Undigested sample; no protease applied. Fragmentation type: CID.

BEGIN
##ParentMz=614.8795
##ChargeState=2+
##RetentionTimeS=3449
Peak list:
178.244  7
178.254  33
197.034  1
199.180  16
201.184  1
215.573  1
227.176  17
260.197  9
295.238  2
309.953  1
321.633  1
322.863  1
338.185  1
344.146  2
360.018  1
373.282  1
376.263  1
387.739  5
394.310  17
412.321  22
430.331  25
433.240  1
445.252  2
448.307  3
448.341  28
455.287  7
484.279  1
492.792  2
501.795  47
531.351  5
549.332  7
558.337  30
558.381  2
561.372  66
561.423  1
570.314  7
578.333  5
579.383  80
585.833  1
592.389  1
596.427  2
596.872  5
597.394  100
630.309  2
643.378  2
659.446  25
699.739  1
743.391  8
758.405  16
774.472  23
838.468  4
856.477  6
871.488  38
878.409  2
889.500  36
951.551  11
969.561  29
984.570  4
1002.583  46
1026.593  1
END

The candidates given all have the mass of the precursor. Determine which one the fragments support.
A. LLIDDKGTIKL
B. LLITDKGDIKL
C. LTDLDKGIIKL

Selected: A, LLIDDKGTIKL.

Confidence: 0.99
Ion assignments:
ion	m/z
a2	199.180
b2	227.176
y2	260.197
int(IDD)	344.146
y3	373.282
y7(2+)	387.739
y8(2+)	445.252
b4	455.287
y9-H2O(2+)	492.792
y9(2+)	501.795
y5	531.351
b10(2+)	549.332
y10(2+)	558.337
b5	570.314
y6	659.446
y7	774.472
b8-H2O	838.468
b8	856.477
y8-H2O	871.488
y8	889.500
b9-H2O	951.551
b9	969.561
y9-H2O	984.570
y9	1002.583